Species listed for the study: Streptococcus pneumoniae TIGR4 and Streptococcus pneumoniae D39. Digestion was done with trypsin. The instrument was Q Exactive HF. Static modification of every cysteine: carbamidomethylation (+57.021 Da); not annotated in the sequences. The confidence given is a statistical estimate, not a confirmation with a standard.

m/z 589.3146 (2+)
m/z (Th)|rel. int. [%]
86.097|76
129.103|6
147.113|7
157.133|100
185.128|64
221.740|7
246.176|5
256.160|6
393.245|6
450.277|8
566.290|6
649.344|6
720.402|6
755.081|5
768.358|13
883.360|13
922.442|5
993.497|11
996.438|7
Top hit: AIASDAAQGFVK (prob. 0.99)
Mods: none
Molecular formula: C52H84N14O17
Cleavages seen: 5 of 11
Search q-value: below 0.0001
From protein: Dihydrolipoyl dehydrogenase (lpdA, A0A0H2ZLP5)
Residues: 478-489
Organism: Streptococcus pneumoniae
Order taken from the database: A1-I2, A3-D5, A6-G9
Annotation: imm L/I = 86.097, y1-H2O = 129.103, y1 = 147.113, a2 = 157.133, b2 = 185.128, y2 = 246.176, y3 = 393.245, y7 = 720.402, b9-NH3 = 768.358, y10 = 993.497